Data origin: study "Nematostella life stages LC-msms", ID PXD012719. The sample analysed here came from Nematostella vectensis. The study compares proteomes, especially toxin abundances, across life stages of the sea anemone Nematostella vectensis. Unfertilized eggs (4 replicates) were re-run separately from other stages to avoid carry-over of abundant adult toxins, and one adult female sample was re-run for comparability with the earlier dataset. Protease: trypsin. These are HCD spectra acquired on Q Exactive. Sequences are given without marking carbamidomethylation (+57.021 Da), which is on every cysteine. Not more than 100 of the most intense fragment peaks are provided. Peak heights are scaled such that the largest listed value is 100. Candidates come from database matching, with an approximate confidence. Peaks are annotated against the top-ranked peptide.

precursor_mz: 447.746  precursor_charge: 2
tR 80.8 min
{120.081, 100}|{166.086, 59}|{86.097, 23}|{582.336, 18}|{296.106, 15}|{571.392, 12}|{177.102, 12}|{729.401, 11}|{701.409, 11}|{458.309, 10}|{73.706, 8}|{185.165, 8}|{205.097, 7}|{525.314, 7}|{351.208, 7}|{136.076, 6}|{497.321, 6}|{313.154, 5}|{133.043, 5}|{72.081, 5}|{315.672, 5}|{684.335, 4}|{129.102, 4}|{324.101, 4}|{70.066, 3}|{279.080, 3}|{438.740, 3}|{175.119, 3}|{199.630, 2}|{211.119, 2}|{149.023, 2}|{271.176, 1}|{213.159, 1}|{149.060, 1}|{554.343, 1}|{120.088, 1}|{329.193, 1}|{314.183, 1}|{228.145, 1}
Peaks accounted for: 86.097: L/I immonium | 133.043: a1 | 136.076: Y immonium | 175.119: y1 | 271.176: y2-17 | 296.106: a2 | 324.101: b2 | 438.740: prec-18(2+) | 458.309: y4 | 571.392: y5
Putative peptide: CYLGLLR
How sure: fairly confident, 95%
Modifications: only the fixed ones; Theoretical neutral mass: 893.4793 Da; Bonds covered: 3 of 6; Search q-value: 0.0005; Neutral mass: 893.477 Da; Residues the ladder does not order: C1-Y2, G4-L6